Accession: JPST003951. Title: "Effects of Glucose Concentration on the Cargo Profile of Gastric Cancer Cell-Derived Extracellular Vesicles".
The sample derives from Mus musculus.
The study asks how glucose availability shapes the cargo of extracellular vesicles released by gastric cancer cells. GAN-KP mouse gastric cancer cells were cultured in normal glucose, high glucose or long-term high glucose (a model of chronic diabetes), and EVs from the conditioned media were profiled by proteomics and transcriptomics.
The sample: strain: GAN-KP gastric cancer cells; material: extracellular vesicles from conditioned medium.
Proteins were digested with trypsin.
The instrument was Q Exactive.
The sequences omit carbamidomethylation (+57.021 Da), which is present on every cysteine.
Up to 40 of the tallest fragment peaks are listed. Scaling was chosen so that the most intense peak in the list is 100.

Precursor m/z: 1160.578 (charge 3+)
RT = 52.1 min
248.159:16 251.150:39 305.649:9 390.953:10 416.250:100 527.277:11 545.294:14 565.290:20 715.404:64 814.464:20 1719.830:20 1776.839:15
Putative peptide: LHWQPEGGQEQSLTLGPESNSYNLVGLEPATK
Assignment confidence: 60%
Observed mass: 3478.712 Da
Peaks accounted for: 248.159 y2, 251.150 b2, 416.250 y4, 527.277 y5-H2O, 545.294 y5, 565.290 b4, 715.404 y7, 814.464 y8